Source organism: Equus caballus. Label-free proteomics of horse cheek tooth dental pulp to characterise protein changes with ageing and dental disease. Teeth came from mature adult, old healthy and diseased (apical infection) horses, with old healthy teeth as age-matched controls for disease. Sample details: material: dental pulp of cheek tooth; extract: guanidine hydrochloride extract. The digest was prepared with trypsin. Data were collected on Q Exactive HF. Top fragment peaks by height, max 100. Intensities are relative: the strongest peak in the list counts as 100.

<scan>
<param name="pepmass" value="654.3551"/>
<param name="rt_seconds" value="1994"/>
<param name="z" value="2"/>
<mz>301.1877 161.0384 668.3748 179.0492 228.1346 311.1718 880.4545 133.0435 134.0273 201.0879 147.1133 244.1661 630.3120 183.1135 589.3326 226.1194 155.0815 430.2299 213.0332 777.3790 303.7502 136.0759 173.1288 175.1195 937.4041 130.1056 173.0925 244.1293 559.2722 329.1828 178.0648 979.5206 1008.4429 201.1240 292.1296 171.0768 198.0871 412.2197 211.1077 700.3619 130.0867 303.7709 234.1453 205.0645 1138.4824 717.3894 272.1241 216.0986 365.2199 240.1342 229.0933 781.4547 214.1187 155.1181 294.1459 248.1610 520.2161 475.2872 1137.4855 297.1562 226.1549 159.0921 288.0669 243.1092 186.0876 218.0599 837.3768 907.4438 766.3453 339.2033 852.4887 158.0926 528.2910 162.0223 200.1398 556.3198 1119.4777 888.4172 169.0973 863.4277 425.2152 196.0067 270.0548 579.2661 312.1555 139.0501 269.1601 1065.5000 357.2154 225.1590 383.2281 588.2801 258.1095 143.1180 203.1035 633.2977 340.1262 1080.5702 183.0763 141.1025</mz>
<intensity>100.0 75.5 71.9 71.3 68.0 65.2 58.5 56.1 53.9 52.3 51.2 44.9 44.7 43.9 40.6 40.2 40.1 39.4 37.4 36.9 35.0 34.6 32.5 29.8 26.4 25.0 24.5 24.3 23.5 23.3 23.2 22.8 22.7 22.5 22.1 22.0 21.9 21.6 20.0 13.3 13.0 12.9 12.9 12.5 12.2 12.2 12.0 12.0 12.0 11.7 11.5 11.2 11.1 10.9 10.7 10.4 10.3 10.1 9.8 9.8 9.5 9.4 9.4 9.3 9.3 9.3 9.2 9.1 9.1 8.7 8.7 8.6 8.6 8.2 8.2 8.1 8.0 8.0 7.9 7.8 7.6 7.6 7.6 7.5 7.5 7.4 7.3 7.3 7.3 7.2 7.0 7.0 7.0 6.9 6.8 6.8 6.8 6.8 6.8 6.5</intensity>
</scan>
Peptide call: LNTVYQNNLTK
Match confidence: 0.99
Other possibilities: nothing close
PTMs: none | Molecular formula: C57H94N16O19 | Monoisotopic mass: 1306.6881 Da | Precursor mass error: +5.8 ppm | Matched intensity: 27% | Bond coverage: 8 of 10 | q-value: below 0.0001 | Neutral mass: 1306.696 Da | Residues the ladder does not order: L1-N2, N8-L9
Annotated peaks:
130.0867  y1-NH3
136.0759  Imm-Y
147.1133  y1
200.1398  a2
211.1077  b2-NH3
228.1346  b2
248.1610  y2
301.1877  a3
311.1718  b3-H2O
312.1555  b3-NH3
329.1828  b3
475.2872  y4
520.2161  internal YQNN
589.3326  y5
700.3619  y6-NH3
717.3894  y6
863.4277  y7-NH3
880.4545  y7
979.5206  y8
1080.5702  y9